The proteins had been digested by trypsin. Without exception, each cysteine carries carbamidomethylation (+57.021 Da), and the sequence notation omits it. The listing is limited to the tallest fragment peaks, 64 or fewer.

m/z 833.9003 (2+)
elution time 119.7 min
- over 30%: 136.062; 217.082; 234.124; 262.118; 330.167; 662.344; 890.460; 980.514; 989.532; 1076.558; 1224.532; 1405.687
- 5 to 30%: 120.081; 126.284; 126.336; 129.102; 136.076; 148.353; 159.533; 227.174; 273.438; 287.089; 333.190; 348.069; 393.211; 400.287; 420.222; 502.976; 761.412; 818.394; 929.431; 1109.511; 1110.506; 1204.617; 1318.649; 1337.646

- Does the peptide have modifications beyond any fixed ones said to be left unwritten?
  The answer is no.

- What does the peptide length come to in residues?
  The peptide has 15 residues.

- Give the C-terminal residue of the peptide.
  Arginine, symbol R.

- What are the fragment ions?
  m/z 333.190: y3 +GTR
m/z 420.222: y4 +S
m/z 662.344: y6 +EI
m/z 761.412: y7 +V
m/z 890.460: y8 +E
m/z 989.532: y9 +V
m/z 1076.558: y10 +S
m/z 1204.617: y11 +Q
m/z 1318.649: y12 +N
m/z 1405.687: y13 +S
m/z 262.118: b2 +NF
m/z 234.124: a2
m/z 330.167: int. EIS
m/z 120.081: immonium F

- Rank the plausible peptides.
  {"NFSNQSVEVEISGTR": 0.90}